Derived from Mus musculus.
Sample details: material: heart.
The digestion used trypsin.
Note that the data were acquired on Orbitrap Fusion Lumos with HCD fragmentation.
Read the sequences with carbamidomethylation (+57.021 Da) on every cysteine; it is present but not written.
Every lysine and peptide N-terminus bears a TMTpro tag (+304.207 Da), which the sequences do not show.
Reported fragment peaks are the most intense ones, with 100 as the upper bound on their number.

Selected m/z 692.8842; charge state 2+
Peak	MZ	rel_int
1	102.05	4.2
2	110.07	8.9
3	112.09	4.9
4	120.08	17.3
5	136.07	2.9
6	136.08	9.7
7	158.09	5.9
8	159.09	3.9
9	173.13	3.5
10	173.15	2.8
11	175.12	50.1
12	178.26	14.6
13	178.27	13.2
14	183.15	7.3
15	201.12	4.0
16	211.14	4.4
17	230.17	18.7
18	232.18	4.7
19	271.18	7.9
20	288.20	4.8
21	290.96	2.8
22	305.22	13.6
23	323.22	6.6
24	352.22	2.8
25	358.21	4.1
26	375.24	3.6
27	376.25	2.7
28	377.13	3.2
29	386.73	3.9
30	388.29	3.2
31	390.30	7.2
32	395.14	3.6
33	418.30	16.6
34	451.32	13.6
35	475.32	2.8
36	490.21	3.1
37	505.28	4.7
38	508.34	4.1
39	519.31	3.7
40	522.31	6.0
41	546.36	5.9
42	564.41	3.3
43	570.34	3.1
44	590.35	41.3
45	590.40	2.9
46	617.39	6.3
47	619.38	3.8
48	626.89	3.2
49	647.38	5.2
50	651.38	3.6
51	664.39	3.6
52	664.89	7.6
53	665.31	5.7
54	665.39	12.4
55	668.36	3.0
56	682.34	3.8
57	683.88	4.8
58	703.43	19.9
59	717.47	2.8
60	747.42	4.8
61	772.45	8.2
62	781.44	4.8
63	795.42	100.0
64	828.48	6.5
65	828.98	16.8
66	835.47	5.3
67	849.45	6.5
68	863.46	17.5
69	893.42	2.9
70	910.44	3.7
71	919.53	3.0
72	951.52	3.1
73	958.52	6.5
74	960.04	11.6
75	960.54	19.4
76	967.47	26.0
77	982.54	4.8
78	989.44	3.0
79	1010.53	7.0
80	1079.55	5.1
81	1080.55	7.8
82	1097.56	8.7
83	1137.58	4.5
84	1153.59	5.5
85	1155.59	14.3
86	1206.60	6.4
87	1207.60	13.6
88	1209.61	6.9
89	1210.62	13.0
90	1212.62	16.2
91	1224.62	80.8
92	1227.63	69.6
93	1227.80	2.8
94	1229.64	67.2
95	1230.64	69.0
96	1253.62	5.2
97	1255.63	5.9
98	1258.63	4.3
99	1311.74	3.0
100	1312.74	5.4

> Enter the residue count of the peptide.
The peptide is 9 residues long.

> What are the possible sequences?
LGDICFSLR, 0.99

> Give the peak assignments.
795.42 is y6; 175.12 is y1; 590.35 is b3; 967.47 is y8; 703.43 is b4; 863.46 is b5; 120.08 is imm(F); 418.30 is b1; 305.22 is cleaved tag; 1097.56 is b7; 271.18 is y2-NH3; 390.30 is a1; 1010.53 is b6; 522.31 is y4; 158.09 is y1-NH3; 665.31 is y5-NH3; 835.47 is a5; 1079.55 is b7-H2O; 112.09 is imm(R-NH3); 288.20 is y2; 982.54 is a6; 683.88 is parent-H2O++; 505.28 is y4-NH3; 358.21 is y3-NH3; 682.34 is y5; 910.44 is y7; 395.14 is internal CFS; 375.24 is y3; 377.13 is internal CFS-H2O; 893.42 is y7-NH3; 475.32 is b2

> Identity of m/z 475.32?
Ion b2 is the peak at m/z 475.32: the first 2 residues (LG), charge 1+.

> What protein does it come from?
Synaptotagmin-5 (Syt5, Q9R0N5), residues 240 to 248 (other genes whose proteins hold it: 1).

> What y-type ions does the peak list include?
y1, y2, y3, y4, y5, y6, y7 and y8.

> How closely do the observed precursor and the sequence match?
Using the theoretical m/z of 692.8825, one obtains an error of +2.4 ppm.